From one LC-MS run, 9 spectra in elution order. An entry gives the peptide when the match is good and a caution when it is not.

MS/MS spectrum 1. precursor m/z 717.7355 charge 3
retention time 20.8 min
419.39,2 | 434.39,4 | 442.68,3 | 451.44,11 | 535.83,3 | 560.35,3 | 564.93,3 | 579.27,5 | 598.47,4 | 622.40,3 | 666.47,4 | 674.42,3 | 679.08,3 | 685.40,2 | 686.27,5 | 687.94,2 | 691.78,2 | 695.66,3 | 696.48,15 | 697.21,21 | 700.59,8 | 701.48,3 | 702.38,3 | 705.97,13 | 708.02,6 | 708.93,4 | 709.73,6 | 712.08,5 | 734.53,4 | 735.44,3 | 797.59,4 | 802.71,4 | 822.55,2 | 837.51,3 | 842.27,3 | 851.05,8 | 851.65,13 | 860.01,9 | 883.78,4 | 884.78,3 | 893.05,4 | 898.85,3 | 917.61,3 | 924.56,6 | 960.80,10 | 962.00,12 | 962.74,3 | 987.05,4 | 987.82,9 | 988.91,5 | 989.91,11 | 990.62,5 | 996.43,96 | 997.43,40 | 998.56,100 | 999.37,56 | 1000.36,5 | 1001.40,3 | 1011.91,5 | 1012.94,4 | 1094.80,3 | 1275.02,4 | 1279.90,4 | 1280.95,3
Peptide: (+304.21)-ENGESSSSWK(+304.21)K(+304.21) [80%]
Assigned peaks: 451.44 y1; 700.59 y7-H2O++; 622.40 y5++

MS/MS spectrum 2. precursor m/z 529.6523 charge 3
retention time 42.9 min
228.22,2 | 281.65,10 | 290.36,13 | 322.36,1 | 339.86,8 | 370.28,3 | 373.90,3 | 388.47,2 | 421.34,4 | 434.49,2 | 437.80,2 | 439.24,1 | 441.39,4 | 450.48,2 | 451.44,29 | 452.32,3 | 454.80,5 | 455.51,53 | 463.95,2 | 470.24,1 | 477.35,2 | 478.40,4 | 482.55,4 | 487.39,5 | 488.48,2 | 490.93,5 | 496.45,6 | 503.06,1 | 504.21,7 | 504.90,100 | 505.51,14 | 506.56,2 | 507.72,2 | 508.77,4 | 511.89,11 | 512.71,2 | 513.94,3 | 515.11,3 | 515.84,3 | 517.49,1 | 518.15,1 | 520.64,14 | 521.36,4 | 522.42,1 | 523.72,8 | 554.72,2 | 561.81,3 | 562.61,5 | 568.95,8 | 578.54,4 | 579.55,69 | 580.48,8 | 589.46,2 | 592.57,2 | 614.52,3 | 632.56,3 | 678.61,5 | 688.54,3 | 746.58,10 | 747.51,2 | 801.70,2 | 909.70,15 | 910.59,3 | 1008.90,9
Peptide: (+304.21)-EVVNYVQK(+304.21) [99%]
Error: +1.6 ppm
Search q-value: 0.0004
Protein: RecQ-mediated genome instability protein 1 (RMI1, Q9H9A7)
Assigned peaks: 504.90 b6++; 579.55 y2; 455.51 b5++; 451.44 y1; 909.70 b5; 505.51 a2; 290.36 y2++; 746.58 b4; 1008.90 b6; 580.48 y2 13C; 339.86 y3++; 678.61 y3; 478.40 y5++; 421.34 y4++; 910.59 b5 13C; 632.56 b3; 452.32 y1 13C; 614.52 b3-H2O; 373.90 b4++; 747.51 b4 13C

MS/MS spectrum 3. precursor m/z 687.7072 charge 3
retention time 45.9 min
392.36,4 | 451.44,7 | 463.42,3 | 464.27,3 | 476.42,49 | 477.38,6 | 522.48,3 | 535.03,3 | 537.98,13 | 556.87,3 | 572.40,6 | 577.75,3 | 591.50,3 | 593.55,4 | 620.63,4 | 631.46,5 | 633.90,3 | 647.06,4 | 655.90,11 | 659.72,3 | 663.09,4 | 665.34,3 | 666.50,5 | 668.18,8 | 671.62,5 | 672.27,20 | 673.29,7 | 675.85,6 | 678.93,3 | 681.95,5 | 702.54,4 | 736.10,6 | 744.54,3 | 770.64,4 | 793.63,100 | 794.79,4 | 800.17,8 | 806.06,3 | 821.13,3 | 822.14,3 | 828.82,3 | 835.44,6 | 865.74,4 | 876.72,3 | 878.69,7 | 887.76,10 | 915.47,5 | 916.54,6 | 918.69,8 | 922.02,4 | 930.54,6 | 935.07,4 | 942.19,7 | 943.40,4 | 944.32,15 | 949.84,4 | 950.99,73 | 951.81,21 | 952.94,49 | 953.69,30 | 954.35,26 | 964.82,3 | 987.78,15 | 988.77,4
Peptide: (+304.21)-SAPAASERPLWDTSLR [99%]
Error: +1.1 ppm
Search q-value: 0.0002
Protein: AP-5 complex subunit zeta-1 (AP5Z1, O43299)
Assigned peaks: 793.63 b12++; 476.42 y4; 987.78 y8; 944.32 b15++; 537.98 b8++; 887.76 b14++; 918.69 b7; 477.38 y4 13C; 631.46 b4; 988.77 y8 13C; 702.54 b5; 392.36 b1; 463.42 b2; 591.50 y5

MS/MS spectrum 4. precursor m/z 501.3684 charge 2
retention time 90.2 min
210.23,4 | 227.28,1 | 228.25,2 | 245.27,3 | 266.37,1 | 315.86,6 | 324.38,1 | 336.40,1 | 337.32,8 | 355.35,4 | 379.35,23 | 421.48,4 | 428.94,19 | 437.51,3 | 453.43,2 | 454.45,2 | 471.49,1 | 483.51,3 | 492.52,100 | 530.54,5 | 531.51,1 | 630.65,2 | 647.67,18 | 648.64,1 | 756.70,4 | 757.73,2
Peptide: no confident match

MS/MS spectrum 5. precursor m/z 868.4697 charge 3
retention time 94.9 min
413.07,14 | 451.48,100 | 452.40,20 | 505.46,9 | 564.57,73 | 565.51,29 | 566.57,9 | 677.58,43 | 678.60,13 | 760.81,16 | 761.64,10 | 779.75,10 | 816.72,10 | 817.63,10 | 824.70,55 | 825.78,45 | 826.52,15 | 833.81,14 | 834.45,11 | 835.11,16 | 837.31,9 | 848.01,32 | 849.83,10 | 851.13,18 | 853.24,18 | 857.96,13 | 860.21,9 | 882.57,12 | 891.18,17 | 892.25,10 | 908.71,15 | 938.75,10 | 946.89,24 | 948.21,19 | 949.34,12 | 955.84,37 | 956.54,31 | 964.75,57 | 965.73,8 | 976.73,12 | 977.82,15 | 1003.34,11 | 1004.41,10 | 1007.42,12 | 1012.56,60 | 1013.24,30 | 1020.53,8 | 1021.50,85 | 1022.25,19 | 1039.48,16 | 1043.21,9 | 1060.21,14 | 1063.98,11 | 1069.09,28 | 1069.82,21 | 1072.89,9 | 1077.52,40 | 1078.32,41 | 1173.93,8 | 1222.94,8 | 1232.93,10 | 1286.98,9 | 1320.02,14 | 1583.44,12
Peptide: no reliable match

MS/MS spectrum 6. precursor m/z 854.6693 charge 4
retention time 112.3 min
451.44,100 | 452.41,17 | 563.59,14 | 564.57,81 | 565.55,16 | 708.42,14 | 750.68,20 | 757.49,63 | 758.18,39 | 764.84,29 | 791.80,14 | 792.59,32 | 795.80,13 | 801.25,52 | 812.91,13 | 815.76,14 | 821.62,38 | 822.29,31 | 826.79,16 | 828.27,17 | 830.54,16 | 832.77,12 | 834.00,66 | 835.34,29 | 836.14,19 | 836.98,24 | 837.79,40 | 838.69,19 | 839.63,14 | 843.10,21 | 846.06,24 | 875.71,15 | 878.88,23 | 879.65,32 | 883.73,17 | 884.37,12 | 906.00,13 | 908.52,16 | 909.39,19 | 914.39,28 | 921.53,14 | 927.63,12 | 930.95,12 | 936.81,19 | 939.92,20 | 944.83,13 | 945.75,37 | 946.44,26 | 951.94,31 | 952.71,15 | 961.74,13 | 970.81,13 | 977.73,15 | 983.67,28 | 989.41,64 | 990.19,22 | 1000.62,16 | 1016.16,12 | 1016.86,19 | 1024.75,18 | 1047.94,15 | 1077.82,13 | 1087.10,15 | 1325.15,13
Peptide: (+304.21)-EGDSVTMTC(+57.02)EVSSSNPEYTTVSWLK(+304.21) [90%]
Error: +0.7 ppm
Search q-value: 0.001
Protein: B-cell receptor CD22 (CD22, P20273)
Assigned peaks: 451.44 y1; 564.57 y2; 801.25 b12++; 837.79 y4; 821.62 y11++; 792.59 b5; 951.94 y14++; 750.68 y3; 936.81 y5; 838.69 y4 13C; 1024.75 b7; 452.41 y1 13C; 908.52 y13++; 565.55 y2 13C

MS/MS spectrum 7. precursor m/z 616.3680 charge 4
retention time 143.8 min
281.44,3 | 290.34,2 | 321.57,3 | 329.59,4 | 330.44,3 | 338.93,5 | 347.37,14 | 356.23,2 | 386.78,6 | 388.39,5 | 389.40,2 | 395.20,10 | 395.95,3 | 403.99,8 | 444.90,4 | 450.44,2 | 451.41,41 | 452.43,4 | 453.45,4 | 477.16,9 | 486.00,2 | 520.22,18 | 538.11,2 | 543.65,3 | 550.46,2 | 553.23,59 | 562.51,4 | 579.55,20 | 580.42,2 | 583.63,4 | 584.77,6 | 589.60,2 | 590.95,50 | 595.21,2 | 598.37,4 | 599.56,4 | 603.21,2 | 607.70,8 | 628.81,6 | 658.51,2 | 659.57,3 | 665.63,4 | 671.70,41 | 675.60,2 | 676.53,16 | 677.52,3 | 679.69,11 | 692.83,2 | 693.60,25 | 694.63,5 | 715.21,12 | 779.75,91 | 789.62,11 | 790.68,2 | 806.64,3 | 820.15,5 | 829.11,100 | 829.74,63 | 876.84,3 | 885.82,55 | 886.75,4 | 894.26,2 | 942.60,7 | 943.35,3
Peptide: (+304.21)-RLVALLEEEAEVINQK(+304.21) [99%]
Error: +1.1 ppm
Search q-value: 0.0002
Protein: Bcl-2-like protein 12 (BCL2L12, Q9HB09)
Assigned peaks: 829.11 b12++; 779.75 b11++; 885.82 b13++; 451.41 y1; 693.60 y3; 579.55 y2; 676.53 y3-NH3; 347.37 y3++; 715.21 b10++; 679.69 b9++; 789.62 y4-NH3; 694.63 y3 13C; 452.43 y1 13C; 806.64 y4; 677.52 y3-NH3 13C; 580.42 y2 13C; 790.68 y4-NH3 13C

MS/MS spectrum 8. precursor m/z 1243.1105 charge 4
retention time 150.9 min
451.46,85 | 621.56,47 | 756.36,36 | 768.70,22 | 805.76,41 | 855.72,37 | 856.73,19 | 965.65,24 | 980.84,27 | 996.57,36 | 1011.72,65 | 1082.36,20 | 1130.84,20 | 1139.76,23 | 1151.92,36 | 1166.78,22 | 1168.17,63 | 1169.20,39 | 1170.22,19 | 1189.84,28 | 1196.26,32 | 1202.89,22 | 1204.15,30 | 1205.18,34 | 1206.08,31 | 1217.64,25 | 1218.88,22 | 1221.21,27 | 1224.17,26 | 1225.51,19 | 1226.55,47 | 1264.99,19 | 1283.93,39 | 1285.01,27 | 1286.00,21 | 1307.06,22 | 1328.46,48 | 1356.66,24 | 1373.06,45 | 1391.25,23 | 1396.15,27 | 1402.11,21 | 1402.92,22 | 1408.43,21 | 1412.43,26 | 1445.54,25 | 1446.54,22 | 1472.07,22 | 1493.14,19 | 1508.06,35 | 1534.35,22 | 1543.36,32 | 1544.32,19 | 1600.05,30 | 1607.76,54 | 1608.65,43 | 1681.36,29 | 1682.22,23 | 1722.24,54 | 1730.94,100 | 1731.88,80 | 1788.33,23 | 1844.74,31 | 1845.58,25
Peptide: not identified

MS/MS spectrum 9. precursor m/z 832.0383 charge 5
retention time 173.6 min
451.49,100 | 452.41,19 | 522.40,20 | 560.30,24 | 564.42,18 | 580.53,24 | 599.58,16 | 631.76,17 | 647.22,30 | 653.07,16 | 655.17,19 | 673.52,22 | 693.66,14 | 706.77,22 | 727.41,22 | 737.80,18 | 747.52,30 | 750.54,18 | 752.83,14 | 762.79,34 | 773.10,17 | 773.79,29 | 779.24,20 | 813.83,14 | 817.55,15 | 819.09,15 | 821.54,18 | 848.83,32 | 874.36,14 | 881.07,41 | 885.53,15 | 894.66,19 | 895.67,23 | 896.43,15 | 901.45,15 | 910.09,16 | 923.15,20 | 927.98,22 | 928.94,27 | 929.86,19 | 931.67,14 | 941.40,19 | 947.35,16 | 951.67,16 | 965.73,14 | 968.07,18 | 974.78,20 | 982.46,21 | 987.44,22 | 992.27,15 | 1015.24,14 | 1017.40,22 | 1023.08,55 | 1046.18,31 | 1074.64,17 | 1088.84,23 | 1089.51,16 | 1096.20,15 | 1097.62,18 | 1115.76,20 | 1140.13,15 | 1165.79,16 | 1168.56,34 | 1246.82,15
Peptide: unknown

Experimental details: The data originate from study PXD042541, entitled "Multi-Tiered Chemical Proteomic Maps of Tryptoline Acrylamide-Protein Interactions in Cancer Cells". The sample analysed here came from Homo sapiens. Experimental condition: strain: Ramos; material: cells. The protein sample was treated with trypsin for digestion. Dissociation method: CID. MS2 resolution: low (0.5 m/z tolerance).